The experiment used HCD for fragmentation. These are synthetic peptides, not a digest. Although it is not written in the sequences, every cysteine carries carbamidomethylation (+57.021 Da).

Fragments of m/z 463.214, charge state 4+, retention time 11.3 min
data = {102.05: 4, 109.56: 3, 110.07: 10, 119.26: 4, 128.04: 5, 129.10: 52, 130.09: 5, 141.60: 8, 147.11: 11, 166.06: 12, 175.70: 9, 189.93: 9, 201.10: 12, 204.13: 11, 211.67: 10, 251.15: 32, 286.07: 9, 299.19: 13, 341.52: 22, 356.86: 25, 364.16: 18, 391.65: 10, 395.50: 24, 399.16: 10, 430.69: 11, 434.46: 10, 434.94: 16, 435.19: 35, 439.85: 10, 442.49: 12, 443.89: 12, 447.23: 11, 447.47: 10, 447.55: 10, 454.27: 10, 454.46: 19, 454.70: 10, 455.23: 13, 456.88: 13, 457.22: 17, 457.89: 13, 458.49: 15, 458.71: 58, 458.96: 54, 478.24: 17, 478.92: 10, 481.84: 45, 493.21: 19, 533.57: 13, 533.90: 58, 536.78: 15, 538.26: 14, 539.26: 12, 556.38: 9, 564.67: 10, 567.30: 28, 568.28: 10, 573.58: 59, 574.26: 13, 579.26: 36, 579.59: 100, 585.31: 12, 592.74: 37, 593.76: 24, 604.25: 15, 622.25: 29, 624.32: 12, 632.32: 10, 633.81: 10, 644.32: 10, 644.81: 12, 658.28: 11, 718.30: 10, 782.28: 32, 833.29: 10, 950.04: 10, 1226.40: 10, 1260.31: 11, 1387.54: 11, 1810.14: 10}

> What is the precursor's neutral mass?
The neutral mass is 1848.827 Da, from (m/z − 1.00728) × 4.

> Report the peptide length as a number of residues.
15 residues in total.

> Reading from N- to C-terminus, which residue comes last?
K, lysine.

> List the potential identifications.
IHTGEKPYRCDECGK
Estimated probability: 0.99

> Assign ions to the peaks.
[(147.11, "y(1)"), (204.13, "y(2)"), (364.16, "y(3)"), (493.21, "y(4)"), (592.74, "y(9)++"), (395.50, "y(9)+++"), (533.90, "y(13)+++"), (579.59, "y(14)+++"), (434.94, "y(14)++++"), (251.15, "b(2)"), (538.26, "b(5)"), (129.10, "y(1)-H2O"), (130.09, "y(1)-NH3"), (458.71, "prec-H2O++++"), (458.96, "prec-NH3++++"), (102.05, "Imm-E"), (110.07, "Imm-H")]